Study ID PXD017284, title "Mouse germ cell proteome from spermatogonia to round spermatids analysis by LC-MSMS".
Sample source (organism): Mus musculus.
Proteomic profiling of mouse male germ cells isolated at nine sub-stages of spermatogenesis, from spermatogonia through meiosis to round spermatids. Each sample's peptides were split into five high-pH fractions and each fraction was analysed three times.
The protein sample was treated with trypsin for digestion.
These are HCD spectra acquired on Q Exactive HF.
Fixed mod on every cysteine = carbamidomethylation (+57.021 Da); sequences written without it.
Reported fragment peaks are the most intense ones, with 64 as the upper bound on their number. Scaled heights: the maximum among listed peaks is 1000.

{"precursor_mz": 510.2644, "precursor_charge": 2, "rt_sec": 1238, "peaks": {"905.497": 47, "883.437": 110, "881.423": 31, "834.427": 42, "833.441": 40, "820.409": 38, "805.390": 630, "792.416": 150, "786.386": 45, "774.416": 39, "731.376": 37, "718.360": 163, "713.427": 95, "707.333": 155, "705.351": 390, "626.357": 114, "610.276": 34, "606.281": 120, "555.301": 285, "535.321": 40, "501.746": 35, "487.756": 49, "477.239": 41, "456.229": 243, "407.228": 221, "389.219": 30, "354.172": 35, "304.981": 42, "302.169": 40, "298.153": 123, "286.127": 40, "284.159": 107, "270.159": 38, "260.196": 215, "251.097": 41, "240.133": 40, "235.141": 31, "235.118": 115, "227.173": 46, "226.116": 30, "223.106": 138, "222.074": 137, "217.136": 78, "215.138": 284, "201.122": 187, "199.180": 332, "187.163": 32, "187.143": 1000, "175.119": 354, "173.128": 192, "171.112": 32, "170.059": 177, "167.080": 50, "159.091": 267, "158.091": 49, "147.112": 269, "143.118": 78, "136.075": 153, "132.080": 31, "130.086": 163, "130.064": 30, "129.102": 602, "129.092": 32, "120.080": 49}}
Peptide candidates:
  TLSYVGSHR | 99%
Modified residues: none; Theoretical neutral mass: 1018.5196 Da; Intensity explained: 38%; From protein: E1A-binding protein p400 (Ep400, Q8CHI8); Location: 1167-1175; Precursor neutral mass: 1018.514 Da
Peak identities: immonium Y at 136.075 | y1-NH3 at 158.091 | y1 at 175.119 | a2 at 187.143 | b2 at 215.138 | b3-H2O at 284.159 | b3 at 302.169 | y4 at 456.229 | parent-NH3^2 at 501.746 | y5 at 555.301 | y6 at 718.360 | y7 at 805.390